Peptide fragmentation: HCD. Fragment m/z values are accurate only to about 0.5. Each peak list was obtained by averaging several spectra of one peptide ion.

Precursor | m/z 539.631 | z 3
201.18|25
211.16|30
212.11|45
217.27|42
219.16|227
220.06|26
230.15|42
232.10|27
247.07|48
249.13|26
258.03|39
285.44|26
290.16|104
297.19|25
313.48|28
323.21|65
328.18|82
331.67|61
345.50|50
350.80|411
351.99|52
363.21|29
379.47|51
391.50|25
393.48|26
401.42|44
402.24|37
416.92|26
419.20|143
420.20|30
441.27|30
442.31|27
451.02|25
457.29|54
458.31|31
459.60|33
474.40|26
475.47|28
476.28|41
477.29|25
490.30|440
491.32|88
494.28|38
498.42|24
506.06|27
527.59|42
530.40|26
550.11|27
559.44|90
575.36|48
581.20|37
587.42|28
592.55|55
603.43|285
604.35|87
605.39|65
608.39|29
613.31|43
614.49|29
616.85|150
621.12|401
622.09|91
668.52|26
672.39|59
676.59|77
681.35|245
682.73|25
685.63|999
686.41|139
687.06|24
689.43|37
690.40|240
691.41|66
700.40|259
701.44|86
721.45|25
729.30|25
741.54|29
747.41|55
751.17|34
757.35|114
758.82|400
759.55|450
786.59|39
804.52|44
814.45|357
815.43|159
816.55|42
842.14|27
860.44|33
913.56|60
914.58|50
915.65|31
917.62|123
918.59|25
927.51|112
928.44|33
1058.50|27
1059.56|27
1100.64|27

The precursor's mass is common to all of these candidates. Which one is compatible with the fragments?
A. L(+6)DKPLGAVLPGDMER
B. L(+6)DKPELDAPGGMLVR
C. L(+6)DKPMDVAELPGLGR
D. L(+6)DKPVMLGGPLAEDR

Choice D (L(+6)DKPVMLGGPLAEDR). A count of matched b and y ions gives 12 for A, 11 for B, 11 for C and 21 for D.

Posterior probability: 99%
Peak identities: 490.30 = y_4, 350.80 = y_6 2+, 814.45 = y_8, 603.43 = y_5, 700.40 = y_6, 690.40 = b_6, 815.43 = y_8 13C, 419.20 = y_3, 917.62 = b_9, 757.35 = y_7, 927.51 = y_9, 290.16 = y_2, 559.44 = b_5, 491.32 = y_4 13C, 604.35 = y_5 13C, 701.44 = y_6 13C, 691.41 = b_6 13C, 672.39 = b_6-H2O, 928.44 = y_9 13C, 860.44 = b_8, 420.20 = y_3 13C, 363.21 = b_3, 1058.50 = y_10, 918.59 = b_9 13C